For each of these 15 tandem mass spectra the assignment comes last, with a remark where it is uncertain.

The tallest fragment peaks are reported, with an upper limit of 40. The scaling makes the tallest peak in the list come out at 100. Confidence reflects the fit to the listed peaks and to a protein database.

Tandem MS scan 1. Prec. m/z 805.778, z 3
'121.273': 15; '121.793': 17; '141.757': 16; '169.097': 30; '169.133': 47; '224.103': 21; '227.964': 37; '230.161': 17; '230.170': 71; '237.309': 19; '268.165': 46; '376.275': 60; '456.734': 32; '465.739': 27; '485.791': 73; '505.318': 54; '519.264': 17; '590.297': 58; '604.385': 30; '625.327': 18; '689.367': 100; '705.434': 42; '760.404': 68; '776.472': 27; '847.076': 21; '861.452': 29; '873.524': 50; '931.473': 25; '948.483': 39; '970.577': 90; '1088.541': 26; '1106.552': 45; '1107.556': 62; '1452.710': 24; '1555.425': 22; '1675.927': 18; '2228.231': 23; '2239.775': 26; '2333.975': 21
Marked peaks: 376.275 (y1 +K[+229.1629]); 505.318 (y2 +E); 604.385 (y3 +V); 705.434 (y4 +T); 776.472 (y5 +A); 873.524 (y6 +P); 970.577 (y7 +P); 485.791 (y7++); 519.264 (b3 +[+229.1629]-SDS); 590.297 (b4 +A); 689.367 (b5 +V); 760.404 (b6 +A); 861.452 (b7 +T); 948.483 (b8 +S); 1106.552 (b10 +AS); 1088.541 (b10-H2O); 169.097 (int. AP); 268.165 (int. PVA); 230.170 (intact tag); 1107.556 (b10 iso1)
Suggested sequence: [+229.1629]-SDSAVATSASPVAAPPATVEK[+229.1629] selected as M+1, almost certain, 99%
Intensity explained: 70%; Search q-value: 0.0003

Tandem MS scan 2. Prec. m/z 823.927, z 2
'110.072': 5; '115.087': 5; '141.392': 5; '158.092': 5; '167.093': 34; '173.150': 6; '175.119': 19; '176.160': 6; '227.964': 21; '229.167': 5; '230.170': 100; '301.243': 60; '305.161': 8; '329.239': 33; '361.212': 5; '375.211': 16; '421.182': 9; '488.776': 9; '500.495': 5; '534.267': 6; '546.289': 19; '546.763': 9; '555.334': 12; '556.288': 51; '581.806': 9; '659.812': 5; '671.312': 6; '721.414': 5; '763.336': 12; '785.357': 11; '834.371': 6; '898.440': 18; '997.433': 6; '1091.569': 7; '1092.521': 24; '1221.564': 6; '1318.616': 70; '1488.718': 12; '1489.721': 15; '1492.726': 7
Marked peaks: 175.119 (y1 +R); 556.288 (y4 +AYF); 671.312 (y5 +D); 785.357 (y6 +N); 898.440 (y7 +L); 1092.521 (y8 +H[+57.0215]); 546.763 (y8++); 1221.564 (y9 +E); 1318.616 (y10 +P); 659.812 (y10++); 329.239 (b1 +[+229.1629]-V); 555.334 (b3 +PE); 488.776 (b6++ +H[+57.0215]LN); 1091.569 (b7 +D); 546.289 (b7++); 581.806 (b8++ +A); 158.092 (y1-NH3); 305.161 (y2-NH3); 301.243 (a1); 421.182 (int. PEH[+57.0215]); 534.267 (int. PEH[+57.0215]L); 763.336 (int. PEH[+57.0215]LND); 110.072 (imm H); 230.170 (intact tag)
Suggested sequence: [+229.1629]-VPEH[+57.0215]LNDAYFR, highly likely, 90%
Intensity explained: 76%; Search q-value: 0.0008; Protein match: Large ribosomal subunit protein eL6 (RpL6, Q9V9W3); Position in protein: 178-188

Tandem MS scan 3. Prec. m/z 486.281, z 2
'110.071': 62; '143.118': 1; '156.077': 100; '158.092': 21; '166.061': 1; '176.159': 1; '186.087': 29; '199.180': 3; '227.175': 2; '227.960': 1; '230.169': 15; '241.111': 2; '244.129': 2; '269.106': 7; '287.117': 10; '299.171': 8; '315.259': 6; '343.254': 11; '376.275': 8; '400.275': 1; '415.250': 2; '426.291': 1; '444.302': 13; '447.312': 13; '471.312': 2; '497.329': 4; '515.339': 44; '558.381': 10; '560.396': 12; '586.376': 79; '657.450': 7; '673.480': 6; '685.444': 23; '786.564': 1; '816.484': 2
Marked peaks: 156.077 (y1 +H); 287.117 (y2 +M); 343.254 (b1 +[+229.1629]-I); 444.302 (b2 +T); 515.339 (b3 +A); 586.376 (b4 +A); 685.444 (b5 +V); 816.484 (b6 +M); 269.106 (y2-H2O); 426.291 (b2-H2O); 497.329 (b3-H2O); 315.259 (a1); 558.381 (a4); 657.450 (a5); 244.129 (int. TAA); 110.071 (imm H); 230.169 (intact tag)
Suggested sequence: [+229.1629]-ITAAVMH, almost certain, 99%
Intensity explained: 78%; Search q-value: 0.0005

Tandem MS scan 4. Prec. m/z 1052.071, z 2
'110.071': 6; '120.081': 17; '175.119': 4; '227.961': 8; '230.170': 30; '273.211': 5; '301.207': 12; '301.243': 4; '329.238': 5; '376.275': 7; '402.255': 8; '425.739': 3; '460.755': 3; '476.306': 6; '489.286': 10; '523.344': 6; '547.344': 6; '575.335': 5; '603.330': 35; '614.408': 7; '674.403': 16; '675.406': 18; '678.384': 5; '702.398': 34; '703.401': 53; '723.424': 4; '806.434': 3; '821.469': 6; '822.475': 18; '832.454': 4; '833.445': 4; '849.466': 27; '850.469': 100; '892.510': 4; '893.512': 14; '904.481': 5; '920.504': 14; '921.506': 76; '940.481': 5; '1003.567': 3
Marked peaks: 376.275 (y1 +K[+229.1629]); 523.344 (y2 +F); 723.424 (y4 +AE); 329.238 (b1 +[+229.1629]-V); 476.306 (b2 +F); 547.344 (b3 +A); 678.384 (b4 +M); 940.481 (b6 +FD); 301.243 (a1); 120.081 (imm F); 230.170 (intact tag)
Suggested sequence: [+229.1629]-VFAMFDQAQIAEFK[+229.1629], highly likely, 90%
Intensity explained: 16%; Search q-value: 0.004; Protein match: Myosin regulatory light chain sqh (sqh, P40423); Position in protein: 24-37

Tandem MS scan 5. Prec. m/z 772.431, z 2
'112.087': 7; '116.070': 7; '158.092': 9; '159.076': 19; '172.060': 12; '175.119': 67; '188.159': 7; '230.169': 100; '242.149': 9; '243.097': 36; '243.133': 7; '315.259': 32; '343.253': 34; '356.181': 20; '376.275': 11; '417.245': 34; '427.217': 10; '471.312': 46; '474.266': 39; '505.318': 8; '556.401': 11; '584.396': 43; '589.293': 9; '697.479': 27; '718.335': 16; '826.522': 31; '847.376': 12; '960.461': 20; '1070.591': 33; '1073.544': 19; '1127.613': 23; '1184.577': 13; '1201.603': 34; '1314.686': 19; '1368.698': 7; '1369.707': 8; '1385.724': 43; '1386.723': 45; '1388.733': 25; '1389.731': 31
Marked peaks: 175.119 (y1 +R); 474.266 (y3 +LE[+57.0215]); 589.293 (y4 +D); 718.335 (y5 +E); 847.376 (y6 +E); 960.461 (y7 +L); 1073.544 (y8 +L); 1201.603 (y9 +Q); 343.253 (b1 +[+229.1629]-I); 471.312 (b2 +Q); 584.396 (b3 +L); 697.479 (b4 +L); 826.522 (b5 +E); 1070.591 (b7 +ED); 158.092 (y1-NH3); 1184.577 (y9-NH3); 315.259 (a1); 556.401 (a3); 242.149 (int. QL); 243.133 (int. LE); 112.087 (imm R-NH3); 230.169 (intact tag)
Suggested sequence: [+229.1629]-IQLLEEDLE[+57.0215]R, more likely than not, 65% / [+229.1629]-IQLLEED[+57.0215]LER, less likely, 10%
The peaks do not settle the modification site.

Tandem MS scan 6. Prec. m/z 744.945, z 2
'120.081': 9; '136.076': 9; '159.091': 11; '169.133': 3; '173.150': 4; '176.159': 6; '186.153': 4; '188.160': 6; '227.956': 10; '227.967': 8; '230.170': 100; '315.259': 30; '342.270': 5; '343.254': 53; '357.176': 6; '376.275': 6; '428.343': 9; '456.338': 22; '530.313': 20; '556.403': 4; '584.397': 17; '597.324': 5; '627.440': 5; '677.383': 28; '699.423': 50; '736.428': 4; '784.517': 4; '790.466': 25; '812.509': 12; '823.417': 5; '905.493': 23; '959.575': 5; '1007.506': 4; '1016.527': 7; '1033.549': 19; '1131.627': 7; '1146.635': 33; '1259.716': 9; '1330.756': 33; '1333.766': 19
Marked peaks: 376.275 (y1 +K[+229.1629]); 530.313 (y3 +N[-17.0265]G); 677.383 (y4 +F); 790.466 (y5 +L); 905.493 (y6 +D); 1033.549 (y7 +Q); 1146.635 (y8 +L); 343.254 (b1 +[+229.1629]-L); 456.338 (b2 +L); 584.397 (b3 +Q); 699.423 (b4 +D); 812.509 (b5 +L); 959.575 (b6 +F); 1016.527 (y7-NH3); 315.259 (a1); 428.343 (a2); 556.403 (a3); 784.517 (a5); 736.428 (parent-NH3++); 357.176 (int. LQD); 120.081 (imm F); 230.170 (intact tag)
Suggested sequence: [+229.1629]-LLQDLFN[-17.0265]GK[+229.1629], more likely than not, 75%

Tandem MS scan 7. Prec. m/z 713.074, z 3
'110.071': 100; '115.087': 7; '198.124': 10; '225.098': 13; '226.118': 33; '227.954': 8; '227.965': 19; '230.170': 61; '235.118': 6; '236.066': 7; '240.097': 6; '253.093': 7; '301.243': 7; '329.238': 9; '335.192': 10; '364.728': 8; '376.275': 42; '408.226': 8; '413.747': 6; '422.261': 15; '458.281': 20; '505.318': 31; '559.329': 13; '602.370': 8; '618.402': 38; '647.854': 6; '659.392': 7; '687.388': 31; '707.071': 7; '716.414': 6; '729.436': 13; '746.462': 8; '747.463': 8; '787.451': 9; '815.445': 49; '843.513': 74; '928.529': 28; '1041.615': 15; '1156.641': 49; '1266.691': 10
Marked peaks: 376.275 (y1 +K[+229.1629]); 505.318 (y2 +E); 618.402 (y3 +I); 746.462 (y4 +Q); 843.513 (y5 +P); 422.261 (y5++); 329.238 (b1 +[+229.1629]-V); 458.281 (b2 +E); 559.329 (b3 +T); 687.388 (b4 +Q); 815.445 (b5 +Q); 928.529 (b6 +L); 1041.615 (b7 +I); 1156.641 (b8 +D); 729.436 (y4-NH3); 364.728 (y4-H2O++); 413.747 (y5-NH3++); 716.414 (y10-H2O++); 301.243 (a1); 659.392 (a4); 787.451 (a5); 707.071 (parent-NH3+++); 198.124 (int. PQ-CO); 225.098 (int. DH-CO); 226.118 (int. PQ); 235.118 (int. HP); 253.093 (int. DH); 110.071 (imm H); 230.170 (intact tag); 747.463 (y4 iso1)
Suggested sequence: [+229.1629]-VETQQLIDHPQIEK[+229.1629] selected as M+1, almost certain, 99%
Intensity explained: 89%; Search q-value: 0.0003; Protein match: Protein slender lobes (sle, Q8INM3); Position in protein: 365-378

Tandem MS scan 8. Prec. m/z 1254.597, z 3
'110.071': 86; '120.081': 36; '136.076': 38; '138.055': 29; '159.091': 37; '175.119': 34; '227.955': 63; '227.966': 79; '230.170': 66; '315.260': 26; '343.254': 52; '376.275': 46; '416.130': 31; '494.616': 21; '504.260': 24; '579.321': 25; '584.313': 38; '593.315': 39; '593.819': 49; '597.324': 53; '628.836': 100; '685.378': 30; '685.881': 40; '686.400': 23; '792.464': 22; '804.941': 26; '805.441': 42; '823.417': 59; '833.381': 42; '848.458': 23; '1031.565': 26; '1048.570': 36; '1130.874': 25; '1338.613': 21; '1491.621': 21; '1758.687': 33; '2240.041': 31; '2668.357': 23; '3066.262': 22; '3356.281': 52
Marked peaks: 175.119 (y1 +R); 504.260 (y4 +MPT); 833.381 (y7 +AEE); 1758.687 (y15); 343.254 (b1 +[+229.1629]-L); 848.458 (b5); 1048.570 (b7 +VT); 593.315 (b8++ +H); 628.836 (b9++ +A); 685.378 (b10++ +L); 584.313 (b8-H2O++); 804.941 (b13-H2O++); 315.260 (a1); 110.071 (imm H); 120.081 (imm F); 136.076 (imm Y); 230.170 (intact tag); 593.819 (b8++ iso1); 685.881 (b10++ iso1); 805.441 (b13-H2O++ iso1)
Suggested sequence: [+229.1629]-LPC[+57.0215]TFVTHALLGSYLVQSEMGDYDAEEMPTR selected as M+2, more likely than not, 75% / [+229.1629]-LPC[+57.0215]TFVTHALLGSYLVQ[+0.9840]SEMGDYDAEEMPTR selected as M+1, less likely, 15%
Deamidation and a 13C precursor both add about 1 Da.

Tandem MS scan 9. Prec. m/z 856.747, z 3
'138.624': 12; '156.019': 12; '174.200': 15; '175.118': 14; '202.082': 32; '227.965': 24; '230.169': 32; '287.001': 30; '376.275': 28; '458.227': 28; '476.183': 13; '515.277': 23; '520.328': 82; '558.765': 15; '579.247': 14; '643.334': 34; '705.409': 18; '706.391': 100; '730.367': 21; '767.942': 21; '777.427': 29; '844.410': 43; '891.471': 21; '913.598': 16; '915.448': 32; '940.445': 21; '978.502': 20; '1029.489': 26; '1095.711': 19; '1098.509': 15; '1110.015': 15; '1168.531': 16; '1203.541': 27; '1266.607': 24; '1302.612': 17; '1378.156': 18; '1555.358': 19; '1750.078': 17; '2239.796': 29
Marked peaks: 376.275 (y1 +K[+229.1629]); 520.328 (y3 +GS); 706.391 (y5 +GQ[+0.9840]); 777.427 (y6 +A); 891.471 (y7 +N); 978.502 (y8 +S); 1266.607 (y11 +NSS); 515.277 (b3 +[+229.1629]-GNN); 643.334 (b4 +Q); 730.367 (b5 +S); 844.410 (b6 +N); 915.448 (b7 +A); 1029.489 (b8 +N); 1203.541 (b10 +SS); 1302.612 (b11 +V); 1098.509 (b9-H2O); 202.082 (int. SN); 230.169 (intact tag)
Suggested sequence: [+229.1629]-GNNQSNANSSVNSSSNAGQ[+0.9840]GSK[+229.1629], highly likely, 95%
Intensity explained: 61%; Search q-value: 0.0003; Protein match: Inhibitor of growth protein 5 (Ing5, Q9VJY8); Position in protein: 159-180

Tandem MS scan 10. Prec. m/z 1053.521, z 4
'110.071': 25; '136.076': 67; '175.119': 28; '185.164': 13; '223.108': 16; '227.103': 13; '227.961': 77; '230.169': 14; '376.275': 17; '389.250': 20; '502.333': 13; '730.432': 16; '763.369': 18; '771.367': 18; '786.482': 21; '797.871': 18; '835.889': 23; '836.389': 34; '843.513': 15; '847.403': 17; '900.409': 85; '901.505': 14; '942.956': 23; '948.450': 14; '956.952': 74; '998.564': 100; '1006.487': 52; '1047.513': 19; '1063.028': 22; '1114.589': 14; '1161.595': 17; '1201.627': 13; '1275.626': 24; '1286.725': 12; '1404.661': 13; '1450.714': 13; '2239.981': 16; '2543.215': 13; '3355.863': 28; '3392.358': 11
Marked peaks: 175.119 (y1 +R); 389.250 (y3 +TL); 502.333 (y4 +I); 786.482 (y7 +GNL); 901.505 (y8 +D); 998.564 (y9 +P); 1450.714 (y13); 763.369 (b5); 948.450 (b7 +GQ); 1047.513 (b8 +V); 1275.626 (b10 +ID); 1404.661 (b11 +E); 771.367 (b12++ +H); 835.889 (b13++ +E); 900.409 (b14++ +E); 956.952 (b15++ +L); 1006.487 (b16++ +V); 1063.028 (b17++ +L); 110.071 (imm H); 136.076 (imm Y); 230.169 (intact tag); 836.389 (b13++ iso1)
Suggested sequence: [+229.1629]-TETSDGQVIDEHEELVLVQTGSYSYSDPDGNLITLR selected as M+1, almost certain, 98%
Intensity explained: 67%; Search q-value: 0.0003

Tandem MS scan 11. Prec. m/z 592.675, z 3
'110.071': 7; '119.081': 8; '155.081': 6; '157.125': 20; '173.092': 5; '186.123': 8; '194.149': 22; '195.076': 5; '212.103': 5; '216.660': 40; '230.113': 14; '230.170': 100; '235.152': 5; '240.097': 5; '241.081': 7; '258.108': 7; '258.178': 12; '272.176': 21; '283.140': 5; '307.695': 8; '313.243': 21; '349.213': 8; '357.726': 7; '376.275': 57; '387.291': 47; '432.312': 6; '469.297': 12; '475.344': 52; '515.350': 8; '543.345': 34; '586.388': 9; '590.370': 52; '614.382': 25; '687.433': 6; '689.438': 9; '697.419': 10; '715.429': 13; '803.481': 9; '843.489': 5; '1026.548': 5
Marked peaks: 376.275 (y1 +K[+229.1629]); 475.344 (y2 +V); 803.481 (y5 +DNV); 843.489 (b5); 230.170 (intact tag)
Suggested sequence: [+229.1629]-NILLC[+57.0215]EDNVVK[+229.1629] selected as M+1, about even, 45% / [+229.1629]-VSINENSGRDVK[+229.1629], less likely, 5%
The evidence is split between these peptides.

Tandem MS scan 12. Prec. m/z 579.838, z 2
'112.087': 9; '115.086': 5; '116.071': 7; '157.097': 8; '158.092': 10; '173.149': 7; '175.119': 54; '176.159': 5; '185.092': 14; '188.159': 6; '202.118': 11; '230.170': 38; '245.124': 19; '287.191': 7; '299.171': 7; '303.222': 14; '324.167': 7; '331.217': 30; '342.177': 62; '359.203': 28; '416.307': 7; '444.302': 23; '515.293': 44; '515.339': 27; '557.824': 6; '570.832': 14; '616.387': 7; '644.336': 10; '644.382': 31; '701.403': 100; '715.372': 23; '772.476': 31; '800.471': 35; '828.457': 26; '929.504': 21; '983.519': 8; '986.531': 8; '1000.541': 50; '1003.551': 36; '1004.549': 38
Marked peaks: -
Suggested sequence: unassigned

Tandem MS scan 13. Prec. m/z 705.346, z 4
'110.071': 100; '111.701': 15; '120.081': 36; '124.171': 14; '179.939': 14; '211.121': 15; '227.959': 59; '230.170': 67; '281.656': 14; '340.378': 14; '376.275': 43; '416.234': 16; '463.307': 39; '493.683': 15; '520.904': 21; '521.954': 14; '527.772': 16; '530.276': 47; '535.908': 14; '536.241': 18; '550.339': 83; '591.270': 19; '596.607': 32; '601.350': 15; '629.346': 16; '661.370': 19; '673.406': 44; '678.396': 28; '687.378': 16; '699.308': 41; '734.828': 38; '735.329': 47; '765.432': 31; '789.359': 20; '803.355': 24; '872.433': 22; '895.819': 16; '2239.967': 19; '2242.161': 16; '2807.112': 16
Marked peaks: 376.275 (y1 +K[+229.1629]); 463.307 (y2 +S); 550.339 (y3 +S); 678.396 (y4 +Q); 765.432 (y5 +S); 416.234 (b2 +[+229.1629]-GE); 530.276 (b3 +N); 629.346 (b4 +V); 872.433 (b6 +QN[+0.9840]); 591.270 (b9++ +GDH); 699.308 (b11++ +SE); 734.828 (b12++ +A); 803.355 (b13++ +H); 535.908 (b13+++); 661.370 (y4-NH3); 601.350 (a4); 110.071 (imm H); 120.081 (imm F); 230.170 (intact tag); 536.241 (b13+++ iso1); 735.329 (b12++ iso1)
Suggested sequence: [+229.1629]-GENVQN[+0.9840]GDHSEAHLSTFSQSSK[+229.1629], highly likely, 90% / [+229.1629]-GENVQ[+0.9840]NGDHSEAHLSTFSQSSK[+229.1629], less likely, 5%
The peaks do not settle the modification site.
Intensity explained: 66%

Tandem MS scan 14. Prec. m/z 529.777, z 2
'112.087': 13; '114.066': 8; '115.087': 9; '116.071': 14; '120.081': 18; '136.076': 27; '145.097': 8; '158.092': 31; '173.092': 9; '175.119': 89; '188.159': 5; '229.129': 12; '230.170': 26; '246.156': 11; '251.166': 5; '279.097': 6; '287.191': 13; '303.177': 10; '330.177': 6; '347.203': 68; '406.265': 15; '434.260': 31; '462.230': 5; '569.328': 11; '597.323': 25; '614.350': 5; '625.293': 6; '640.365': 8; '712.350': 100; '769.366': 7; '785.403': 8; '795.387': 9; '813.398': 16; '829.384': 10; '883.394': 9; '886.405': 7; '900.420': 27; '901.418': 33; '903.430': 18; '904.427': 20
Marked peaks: 175.119 (y1 +R); 246.156 (y2 +A); 347.203 (y3 +T); 462.230 (y4 +D); 625.293 (y5 +Y); 287.191 (b1 +[+229.1629]-G); 434.260 (b2 +F); 597.323 (b3 +Y); 712.350 (b4 +D); 813.398 (b5 +T); 158.092 (y1-NH3); 229.129 (y2-NH3); 330.177 (y3-NH3); 795.387 (b5-H2O); 406.265 (a2); 569.328 (a3); 785.403 (a5); 145.097 (int. TA-CO); 173.092 (int. TA); 279.097 (int. YD); 112.087 (imm R-NH3); 120.081 (imm F); 136.076 (imm Y); 230.170 (intact tag)
Suggested sequence: [+229.1629]-GFYDTAR, almost certain, 99%
Intensity explained: 74%; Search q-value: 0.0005; Protein match: ADP,ATP carrier protein (sesB, Q26365); Position in protein: 207-213

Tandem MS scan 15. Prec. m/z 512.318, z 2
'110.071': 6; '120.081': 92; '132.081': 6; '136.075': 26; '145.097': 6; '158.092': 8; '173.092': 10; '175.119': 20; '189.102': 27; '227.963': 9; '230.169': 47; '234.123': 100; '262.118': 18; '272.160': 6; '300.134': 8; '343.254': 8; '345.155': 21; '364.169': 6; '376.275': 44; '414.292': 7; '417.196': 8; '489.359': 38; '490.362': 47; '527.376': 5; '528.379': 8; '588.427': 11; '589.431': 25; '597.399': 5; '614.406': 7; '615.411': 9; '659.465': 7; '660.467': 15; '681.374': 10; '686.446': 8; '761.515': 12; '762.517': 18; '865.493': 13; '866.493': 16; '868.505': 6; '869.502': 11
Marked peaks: 175.119 (y1 +R); 343.254 (b1 +[+229.1629]-I); 414.292 (b2 +A); 527.376 (b3 +L); 614.406 (b4 +S); 158.092 (y1-NH3); 136.075 (imm Y); 230.169 (intact tag); 528.379 (b3 iso1); 615.411 (b4 iso1)
Suggested sequence: [+229.1629]-IALSAYR selected as M+1, more likely than not, 80%

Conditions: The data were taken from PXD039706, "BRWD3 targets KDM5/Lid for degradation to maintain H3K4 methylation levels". Organism of origin: Drosophila melanogaster. Sample details: material: embryos; time: 18-24 h after egg laying; extract: anti-HA immunoprecipitation; mixed conditions: BRWD3-HA IP and Oregon-R control IP, 3 replicates each. The protease here was trypsin. Acquisition details: instrument Orbitrap Fusion, fragmentation HCD.